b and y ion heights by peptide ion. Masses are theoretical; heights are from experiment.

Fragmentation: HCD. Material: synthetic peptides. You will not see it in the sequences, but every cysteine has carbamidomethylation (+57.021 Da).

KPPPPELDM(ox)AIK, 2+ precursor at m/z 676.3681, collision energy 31
(147.113; 1600) y1
(226.155; 3601) b2
(260.197; 600) y2
(323.208; 400) b3
(331.234; 200) y3
(420.261; 100) b4
(437.737; 100) b8(2+)
(466.742; 1000) y8(2+)
(478.269; 1200) y4
(511.255; 400) b9(2+)
(515.268; 7201) y9(2+)
(546.773; 300) b10(2+)
(563.794; 7099) y10(2+)
(593.296; 300) y5
(603.315; 300) b11(2+)
(612.321; 9999) y11(2+)
(646.356; 100) b6
(706.380; 500) y6
(835.423; 300) y7
(874.467; 600) b8
(932.476; 2199) y8
(1021.502; 200) b9
(1029.529; 4799) y9
(1092.539; 600) b10
(1126.581; 7699) y10
(1205.623; 300) b11
(1223.634; 500) y11

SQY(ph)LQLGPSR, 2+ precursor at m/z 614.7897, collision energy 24
(175.119; 900) y1
(216.098; 4899) b2
(359.204; 2300) y3
(416.225; 9999) y4
(459.128; 4399) b3
(529.309; 4599) y5
(571.274; 1200) y9(2+)
(572.212; 2400) b4
(657.368; 3798) y6
(700.270; 2400) b5
(770.452; 3798) y7
(813.354; 3200) b6
(870.376; 900) b7
(1013.482; 8197) y8
(1054.460; 100) b9

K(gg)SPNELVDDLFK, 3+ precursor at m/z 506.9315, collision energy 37
(147.113; 2300) y1
(204.136; 200) y3(2+)
(271.140; 400) b4(2+)
(294.181; 6098) y2
(330.177; 2099) b2
(335.661; 200) b5(2+)
(407.265; 2600) y3
(427.230; 100) b3
(522.292; 2900) y4
(541.273; 2700) b4
(637.319; 8398) y5
(670.315; 7201) b5
(736.388; 9999) y6
(783.400; 1500) b6
(849.472; 1700) y7
(978.514; 400) y8
(1092.557; 200) y9

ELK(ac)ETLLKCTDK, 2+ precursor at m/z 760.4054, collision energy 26
(147.113; 1600) y1
(243.134; 400) b2
(262.140; 1100) y2
(363.187; 1000) y3
(413.239; 3701) b3
(523.218; 3798) y4
(542.282; 1600) b4
(554.289; 1100) y9(2+)
(639.342; 9999) y10(2+)
(643.330; 300) b5
(651.313; 4299) y5
(695.884; 2800) y11(2+)
(756.414; 900) b6
(764.397; 3899) y6
(869.498; 500) b7
(877.481; 2700) y7
(978.529; 5097) y8
(1107.571; 7001) y9
(1157.623; 700) b9
(1258.671; 300) b10
(1277.677; 2099) y10
(1373.698; 1400) b11

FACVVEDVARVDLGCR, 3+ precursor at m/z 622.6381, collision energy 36
(175.119; 1500) y1
(219.113; 1700) b2
(379.143; 2199) b3
(392.171; 500) y3
(473.748; 200) y8(2+)
(505.255; 6401) y4
(523.282; 5000) y9(2+)
(580.796; 2300) y10(2+)
(620.282; 500) y5
(645.317; 3798) y11(2+)
(694.851; 9999) y12(2+)
(719.350; 800) y6
(744.385; 6298) y13(2+)
(824.401; 7001) y14(2+)
(859.919; 2500) y15(2+)
(875.452; 300) y7

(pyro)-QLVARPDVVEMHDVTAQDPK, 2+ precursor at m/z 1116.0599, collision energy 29
(147.113; 700) y1
(244.166; 7402) y2
(324.192; 300) b3
(359.193; 600) y3
(487.251; 900) y4
(551.330; 900) b5
(558.288; 600) y5
(659.336; 1000) y6
(737.361; 2900) b13(2+)
(758.404; 900) y7
(763.410; 1800) b7
(786.896; 1600) b14(2+)
(837.419; 800) b15(2+)
(862.478; 400) b8
(872.938; 500) b16(2+)
(873.431; 1200) y8
(936.967; 800) b17(2+)
(961.547; 600) b9
(994.481; 9999) b18(2+)
(1010.490; 300) y9
(1090.589; 1200) b10
(1141.531; 400) y10
(1221.630; 1200) b11
(1358.688; 700) b12
(1369.642; 1100) y12
(1468.710; 400) y13
(1473.715; 1100) b13
(1572.784; 300) b14
(1673.832; 300) b15
(1744.869; 300) b16
(1987.954; 700) b18

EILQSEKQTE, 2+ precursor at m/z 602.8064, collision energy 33
(148.060; 3701) y1
(243.134; 9901) b2
(249.108; 5097) y2
(505.262; 2500) y4
(721.336; 9999) y6
(849.395; 3401) y7
(962.479; 4099) y8

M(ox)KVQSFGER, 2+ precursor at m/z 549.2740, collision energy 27
(175.119; 1899) y1
(276.138; 4699) b2
(361.183; 1000) y3
(375.206; 4899) b3
(475.756; 800) y8(2+)
(503.265; 2300) b4
(508.251; 1200) y4
(590.297; 300) b5
(595.283; 3501) y5
(723.342; 8398) y6
(737.365; 400) b6
(822.410; 9999) y7
(923.429; 800) b8
(950.505; 700) y8

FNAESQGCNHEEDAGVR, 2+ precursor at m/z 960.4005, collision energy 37
(175.119; 2800) y1
(262.119; 7499) b2
(274.187; 200) y2
(331.209; 1100) y3
(333.156; 2600) b3
(402.246; 9999) y4
(456.712; 400) y8(2+)
(462.198; 400) b4
(517.273; 2099) y5
(622.260; 1000) y11(2+)
(646.315; 2600) y6
(677.289; 400) b6
(729.805; 1000) y13(2+)
(775.358; 2900) y7
(829.845; 400) y15(2+)
(912.417; 2800) y8
(1026.460; 1899) y9
(1186.491; 1500) y10
(1243.512; 4599) y11
(1371.571; 1000) y12
(1458.603; 2400) y13
(1587.645; 600) y14
(1658.682; 500) y15

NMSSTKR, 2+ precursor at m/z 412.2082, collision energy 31
(175.119; 1800) y1
(246.091; 1100) b2
(246.150; 200) y4(2+)
(289.666; 900) y5(2+)
(303.214; 200) y2
(333.123; 200) b3
(355.187; 1000) y6(2+)
(404.262; 400) y3
(491.294; 2099) y4
(578.326; 9999) y5
(709.366; 1100) y6

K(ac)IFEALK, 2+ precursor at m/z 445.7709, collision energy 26
(147.113; 1300) y1
(260.197; 700) y2
(284.197; 1999) b2
(331.234; 1000) y3
(431.265; 400) b3
(460.277; 800) y4
(560.308; 300) b4
(607.345; 9999) y5
(631.345; 700) b5
(720.429; 2400) y6
(744.429; 200) b6